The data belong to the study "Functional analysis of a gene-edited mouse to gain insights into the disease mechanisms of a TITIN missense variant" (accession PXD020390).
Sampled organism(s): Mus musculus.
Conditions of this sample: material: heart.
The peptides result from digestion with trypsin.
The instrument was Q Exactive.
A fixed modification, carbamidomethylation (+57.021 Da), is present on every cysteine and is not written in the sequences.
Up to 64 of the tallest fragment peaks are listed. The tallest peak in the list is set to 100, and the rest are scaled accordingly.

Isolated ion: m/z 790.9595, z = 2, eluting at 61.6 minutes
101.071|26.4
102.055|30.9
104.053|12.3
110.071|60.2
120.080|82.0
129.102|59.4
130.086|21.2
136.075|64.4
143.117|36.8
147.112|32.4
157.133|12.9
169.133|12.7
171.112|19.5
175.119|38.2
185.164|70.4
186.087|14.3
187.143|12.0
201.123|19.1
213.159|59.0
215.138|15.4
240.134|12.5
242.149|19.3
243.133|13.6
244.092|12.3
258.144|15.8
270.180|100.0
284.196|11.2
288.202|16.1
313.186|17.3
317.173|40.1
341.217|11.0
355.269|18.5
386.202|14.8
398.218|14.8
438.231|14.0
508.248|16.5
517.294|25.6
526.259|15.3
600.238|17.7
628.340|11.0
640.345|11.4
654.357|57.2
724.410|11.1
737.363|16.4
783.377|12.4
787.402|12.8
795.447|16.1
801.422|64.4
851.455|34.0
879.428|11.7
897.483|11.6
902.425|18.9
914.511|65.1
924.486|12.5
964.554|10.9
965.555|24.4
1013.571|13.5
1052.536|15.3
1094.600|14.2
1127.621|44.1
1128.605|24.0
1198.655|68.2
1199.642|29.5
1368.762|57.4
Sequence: VLGIANVLFHLEQK (very strong)
Mods: none | Molecular formula: C74H121N19O19 | Theoretical neutral mass: 1579.9086 Da | Bonds covered: 10 of 13 | From protein: Ryanodine receptor 2 (Ryr2, E9Q401) | Position in protein: 3550-3563 | Species: Mus musculus | Precursor neutral mass: 1579.904 Da
Identified fragments: 147.11 = y1, 517.29 = y4, 654.36 = y5, 801.42 = y6, 914.51 = y7, 1013.57 = y8, 1127.62 = y9, 1198.66 = y10, 1368.76 = y12, 213.16 = b2, 270.18 = b3, 129.10 = y1-18, 130.09 = y1-17, 258.14 = y2-17, 386.20 = y3-18, 897.48 = y7-17, 185.16 = a2, 143.12 = internal LG-28, 171.11 = internal LG, 186.09 = internal AN, 215.14 = internal LE-28, 242.15 = internal GIA, 243.13 = internal LE, 284.20 = internal LGI, 398.22 = internal LFH, 508.25 = internal HLEQ, 101.07 = imm Q, 102.06 = imm E, 110.07 = imm H, 120.08 = imm F